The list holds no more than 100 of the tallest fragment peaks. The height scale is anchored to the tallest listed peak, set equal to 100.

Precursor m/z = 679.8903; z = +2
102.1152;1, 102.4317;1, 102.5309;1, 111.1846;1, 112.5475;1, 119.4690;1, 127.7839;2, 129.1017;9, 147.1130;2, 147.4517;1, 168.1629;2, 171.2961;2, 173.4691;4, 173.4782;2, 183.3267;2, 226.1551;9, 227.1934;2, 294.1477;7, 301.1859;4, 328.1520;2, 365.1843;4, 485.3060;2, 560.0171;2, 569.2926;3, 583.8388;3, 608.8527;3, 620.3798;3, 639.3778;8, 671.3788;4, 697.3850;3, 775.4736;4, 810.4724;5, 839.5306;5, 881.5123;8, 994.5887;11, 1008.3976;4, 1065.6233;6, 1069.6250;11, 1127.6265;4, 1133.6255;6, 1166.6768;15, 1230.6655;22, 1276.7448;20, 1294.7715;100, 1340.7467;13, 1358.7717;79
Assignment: KPTEGALIALAM[Oxidation]K
Certainty: 99%
Also possible: none in contention
Modifications: oxidation on M12
Precursor mass error: +1.6 ppm
Matched intensity: 55%
Backbone bonds with an ion: 9 of 12
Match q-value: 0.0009
Protein: Calcium-transporting ATPase type 2C member 1 (ATP2C1, P98194)
Residues: 424-436
Order not fixed by the main ion series: T3-A6
Annotated peaks: 1358.7717 -> p | 1230.6655 -> y12 | 1166.6768 -> y12-CH4SO | 994.5887 -> b10 | 1069.6250 -> y11-CH4SO | 129.1017 -> y1-H2O | 226.1551 -> b2 | 881.5123 -> b9 | 294.1477 -> y2 | 1065.6233 -> b11 | 1133.6255 -> y11 | 839.5306 -> y9-CH4SO | 810.4724 -> b8 | 301.1859 -> y3-CH4SO | 775.4736 -> y7 | 671.3788 -> p-NH3^2+ | 365.1843 -> y3 | 697.3850 -> b7 | 569.2926 -> int. PTEGAL | 485.3060 -> y5-CH4SO | 147.1130 -> y1 | 328.1520 -> int. PTE

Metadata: Source organism: Homo sapiens. The sample: material: B lymphoblastoid cells (EBV-transformed), HLA-DQ8 immunopurified peptides; extract: anti-HLA-DQ immunoaffinity, acid elution. No enzymatic digestion preceded the measurement of these peptides. Spectra from Orbitrap Fusion.